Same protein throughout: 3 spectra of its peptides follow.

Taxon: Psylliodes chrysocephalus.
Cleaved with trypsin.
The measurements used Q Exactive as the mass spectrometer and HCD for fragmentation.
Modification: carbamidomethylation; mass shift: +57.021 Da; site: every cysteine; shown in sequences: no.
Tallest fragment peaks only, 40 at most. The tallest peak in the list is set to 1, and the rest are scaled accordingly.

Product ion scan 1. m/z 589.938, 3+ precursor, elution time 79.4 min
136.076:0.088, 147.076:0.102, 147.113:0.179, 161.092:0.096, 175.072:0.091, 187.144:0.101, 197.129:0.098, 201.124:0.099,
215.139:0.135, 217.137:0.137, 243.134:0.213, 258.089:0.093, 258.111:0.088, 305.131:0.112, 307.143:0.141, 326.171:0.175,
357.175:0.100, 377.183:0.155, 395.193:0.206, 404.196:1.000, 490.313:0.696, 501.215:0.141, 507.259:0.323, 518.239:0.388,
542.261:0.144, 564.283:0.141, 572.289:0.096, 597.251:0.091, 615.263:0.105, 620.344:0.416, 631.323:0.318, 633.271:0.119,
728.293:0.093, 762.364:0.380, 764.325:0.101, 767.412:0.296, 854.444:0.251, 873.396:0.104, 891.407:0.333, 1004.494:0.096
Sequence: SSTVEEMLEMLNPCK
Confidence: 99%
Annotated peaks:
147.076: a2
147.113: y1
175.072: b2
201.124: int TV
215.139: int LE-CO
243.134: int LE
258.089: int PC
258.111: b3-H2O
307.143: y2
357.175: b4-H2O
404.196: y3
501.215: y4-NH3
518.239: y4
615.263: b6-H2O
631.323: y5
633.271: b6
762.364: y6
873.396: y7-H2O
891.407: y7
1004.494: y8

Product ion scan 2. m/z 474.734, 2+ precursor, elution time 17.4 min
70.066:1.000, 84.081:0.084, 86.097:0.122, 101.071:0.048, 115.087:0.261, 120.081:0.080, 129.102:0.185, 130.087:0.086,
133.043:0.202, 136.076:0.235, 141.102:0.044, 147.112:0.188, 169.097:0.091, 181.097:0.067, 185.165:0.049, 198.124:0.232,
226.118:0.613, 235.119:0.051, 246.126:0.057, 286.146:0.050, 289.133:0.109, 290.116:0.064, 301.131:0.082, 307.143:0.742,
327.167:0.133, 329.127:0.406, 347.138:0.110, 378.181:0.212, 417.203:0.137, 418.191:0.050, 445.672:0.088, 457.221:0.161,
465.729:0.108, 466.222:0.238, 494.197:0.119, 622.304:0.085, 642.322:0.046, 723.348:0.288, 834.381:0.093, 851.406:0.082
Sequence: PQTFPACK
Confidence: 99%
Annotated peaks:
70.066: imm(P)
84.081: imm(K-NH3)
101.071: imm(Q)
120.081: imm(F)
129.102: y1-H2O
130.087: y1-NH3
133.043: imm(C(cam))
141.102: int PA-CO
147.112: y1
169.097: int PA
198.124: a2
226.118: b2
289.133: y2-H2O
290.116: y2-NH3
307.143: y2
327.167: b3
329.127: int PAC
378.181: y3
417.203: y7-H2O++
457.221: y4-H2O
465.729: precursor-H2O++
466.222: precursor-NH3++
622.304: y5
642.322: b6
723.348: y6
834.381: y7-NH3
851.406: y7

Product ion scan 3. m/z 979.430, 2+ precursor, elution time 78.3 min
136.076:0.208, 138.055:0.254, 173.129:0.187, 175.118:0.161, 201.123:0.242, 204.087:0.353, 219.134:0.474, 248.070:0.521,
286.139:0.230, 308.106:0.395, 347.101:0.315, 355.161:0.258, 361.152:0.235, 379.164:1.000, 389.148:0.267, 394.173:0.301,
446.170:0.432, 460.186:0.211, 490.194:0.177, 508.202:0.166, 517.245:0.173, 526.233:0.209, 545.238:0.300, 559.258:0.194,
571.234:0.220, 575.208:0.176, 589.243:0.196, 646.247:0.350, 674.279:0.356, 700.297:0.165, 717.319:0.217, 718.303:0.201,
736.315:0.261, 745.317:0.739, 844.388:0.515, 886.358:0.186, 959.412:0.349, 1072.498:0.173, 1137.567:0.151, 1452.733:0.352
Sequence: VGECVEAVDLGSDTFCSL
Confidence: 99%
Annotated peaks:
201.123: y2-H2O
219.134: y2
248.070: int CS
286.139: b3
308.106: int FC
347.101: int GEC
361.152: y3-H2O
379.164: y3
389.148: int ECV
446.170: b4
460.186: int CVEA
517.245: a5
526.233: y4
545.238: b5
674.279: b6
717.319: a7
745.317: b7
844.388: b8
886.358: y8
959.412: b9
1072.498: b10

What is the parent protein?
Uncharacterized protein (PSYICH_LOCUS2983, A0A9P0CMK9).

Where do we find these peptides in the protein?
VGECVEAVDLGSDTFCSL (75-92), SSTVEEMLEMLNPCK (136-150), PQTFPACK (155-162).

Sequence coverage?
Coverage: 41 of 230 residues, 18%.